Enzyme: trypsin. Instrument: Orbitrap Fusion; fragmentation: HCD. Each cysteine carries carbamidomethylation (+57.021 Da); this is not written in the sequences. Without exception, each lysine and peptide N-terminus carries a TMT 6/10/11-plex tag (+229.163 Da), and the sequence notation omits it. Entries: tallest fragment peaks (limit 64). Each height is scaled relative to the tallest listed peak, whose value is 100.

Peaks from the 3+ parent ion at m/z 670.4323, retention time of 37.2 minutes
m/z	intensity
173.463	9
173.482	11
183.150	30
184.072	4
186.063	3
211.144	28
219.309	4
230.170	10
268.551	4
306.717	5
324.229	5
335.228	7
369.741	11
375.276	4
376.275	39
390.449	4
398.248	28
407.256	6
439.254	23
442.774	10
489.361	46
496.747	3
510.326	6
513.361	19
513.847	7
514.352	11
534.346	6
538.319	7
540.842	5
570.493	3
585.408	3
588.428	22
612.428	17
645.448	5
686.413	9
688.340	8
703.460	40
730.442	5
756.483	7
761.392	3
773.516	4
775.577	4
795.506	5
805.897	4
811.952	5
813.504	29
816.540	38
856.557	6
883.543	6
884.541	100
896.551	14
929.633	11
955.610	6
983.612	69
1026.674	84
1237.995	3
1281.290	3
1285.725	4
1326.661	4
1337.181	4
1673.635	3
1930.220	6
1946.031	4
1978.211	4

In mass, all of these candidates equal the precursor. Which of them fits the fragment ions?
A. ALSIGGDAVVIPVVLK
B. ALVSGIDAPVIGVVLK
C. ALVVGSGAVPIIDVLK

Best fit: C
Ion matches (b and y): 3 for A, 4 for B and 14 for C.

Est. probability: 0.99
Annotated peaks: {"884.541": "b8", "1026.674": "y7", "983.612": "b9", "489.361": "y2", "703.460": "y4", "376.275": "y1", "816.540": "y5", "183.150": "PI-CO internal", "813.504": "b7", "211.144": "PI internal", "439.254": "PIID internal", "588.428": "y3", "513.361": "b3", "612.428": "b4", "929.633": "y6", "230.170": "whole tag", "756.483": "b6", "513.847": "y7++", "955.610": "a9", "324.229": "PII internal"}